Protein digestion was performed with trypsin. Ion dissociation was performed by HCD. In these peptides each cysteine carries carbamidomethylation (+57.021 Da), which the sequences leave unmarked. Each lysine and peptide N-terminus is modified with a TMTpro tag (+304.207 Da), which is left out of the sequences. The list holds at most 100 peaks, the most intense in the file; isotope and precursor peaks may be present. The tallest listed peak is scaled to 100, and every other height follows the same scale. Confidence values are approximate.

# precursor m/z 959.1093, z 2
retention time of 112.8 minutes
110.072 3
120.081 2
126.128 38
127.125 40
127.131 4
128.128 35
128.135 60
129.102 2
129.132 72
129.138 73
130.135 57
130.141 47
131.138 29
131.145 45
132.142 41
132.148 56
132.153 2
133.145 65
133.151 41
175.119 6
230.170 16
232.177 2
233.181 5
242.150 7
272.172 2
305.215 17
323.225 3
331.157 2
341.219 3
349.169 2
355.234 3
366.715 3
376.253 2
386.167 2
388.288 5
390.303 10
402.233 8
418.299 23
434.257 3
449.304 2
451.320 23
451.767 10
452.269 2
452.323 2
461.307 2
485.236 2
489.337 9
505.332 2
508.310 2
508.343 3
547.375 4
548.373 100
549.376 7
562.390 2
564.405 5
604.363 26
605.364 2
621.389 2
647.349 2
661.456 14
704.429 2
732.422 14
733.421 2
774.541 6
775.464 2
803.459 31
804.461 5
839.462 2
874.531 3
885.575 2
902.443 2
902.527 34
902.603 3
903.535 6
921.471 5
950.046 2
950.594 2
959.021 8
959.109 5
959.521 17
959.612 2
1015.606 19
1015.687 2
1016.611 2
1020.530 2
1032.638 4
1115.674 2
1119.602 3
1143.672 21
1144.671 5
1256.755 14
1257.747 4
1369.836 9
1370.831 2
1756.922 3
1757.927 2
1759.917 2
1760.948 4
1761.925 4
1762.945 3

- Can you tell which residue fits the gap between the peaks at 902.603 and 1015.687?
  Gap: 113.084 | Match: leucine or isoleucine (L/I) | Residue mass: 113.084

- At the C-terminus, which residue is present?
  Lysine, i.e. K.

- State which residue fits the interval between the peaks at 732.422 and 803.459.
  The spacing comes out at 71.037. That corresponds to alanine (A), residue mass 71.037.

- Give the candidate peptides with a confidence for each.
  IADQAVLQLLPK, 99%

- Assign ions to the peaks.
  y2	548.37
reporter ion	129.14
reporter ion	129.13
reporter ion	133.15
reporter ion	128.14
reporter ion	130.14
reporter ion	132.15
reporter ion	130.14
reporter ion	131.15
reporter ion	133.15
reporter ion	132.14
reporter ion	127.13
reporter ion	126.13
reporter ion	128.13
b6	902.53
b5	803.46
reporter ion	131.14
b3	604.36
y1	451.32
b1	418.30
b8	1143.67
b7	1015.61
cleaved tag	305.22
y3	661.46
b4	732.42
b9	1256.76
a1	390.30
b10	1369.84
b2	489.34
int LQ	242.15
y2+i	549.38
y4	774.54
b6+i	903.54
b8+i	1144.67
b5+i	804.46
precursor^2	959.11
b9+i	1257.75
reporter ion	127.13
y5	902.60
a6	874.53
int LQL	355.23
y6^2	508.34
int VLQ	341.22
b10+i	1370.83
a8	1115.67
y5-NH3	885.58
b3+i	605.36
y6	1015.69
b7+i	1016.61
int ADQA	386.17
y1+i	452.32
a5	775.46
reporter ion	132.15
a4	704.43
precursor-NH3^2	950.59
b4+i	733.42
precursor^2+i	959.61

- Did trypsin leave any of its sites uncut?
  The peptide contains none.